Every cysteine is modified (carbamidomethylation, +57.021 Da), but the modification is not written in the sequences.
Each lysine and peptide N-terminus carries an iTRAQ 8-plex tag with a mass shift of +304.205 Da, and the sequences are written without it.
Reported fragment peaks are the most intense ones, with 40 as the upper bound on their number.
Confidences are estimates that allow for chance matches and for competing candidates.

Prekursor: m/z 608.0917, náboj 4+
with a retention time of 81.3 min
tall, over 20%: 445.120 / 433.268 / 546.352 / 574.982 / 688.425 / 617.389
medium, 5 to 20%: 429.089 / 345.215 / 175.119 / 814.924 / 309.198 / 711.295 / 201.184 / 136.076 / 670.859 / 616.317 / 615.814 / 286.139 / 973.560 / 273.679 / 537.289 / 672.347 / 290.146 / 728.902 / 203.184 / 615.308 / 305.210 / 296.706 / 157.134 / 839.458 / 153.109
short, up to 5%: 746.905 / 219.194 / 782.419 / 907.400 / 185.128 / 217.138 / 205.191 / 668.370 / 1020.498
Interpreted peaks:
175.119: y1
290.146: y2
711.295: y5
615.814: y7++
672.347: y8++
728.902: y9++
814.924: y11++
433.268: b1
546.352: b2
617.389: b3
688.425: b4
973.560: b7
157.134: internal LA-CO
185.128: internal LA
286.139: internal LGD
136.076: immonium Y
305.210: whole tag
616.317: y7++ iso1
Putative peptide: QLAALGDILSKYEEDR [99%]
Modifications: only the fixed ones
Elemental formula: C93[13C]14H177N27[15N]2O34
Calculated monoisotopic mass: 2428.3423 Da
Share of listed intensity explained: 46%
Bond coverage: 11 of 15
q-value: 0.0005

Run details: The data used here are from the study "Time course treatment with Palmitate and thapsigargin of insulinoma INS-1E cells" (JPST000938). Species of origin: Rattus rattus. Sample details: material: INS-1E insulinoma cells; strain: INS-1E. The sample was digested using trypsin. Acquired on LTQ Orbitrap Velos with HCD.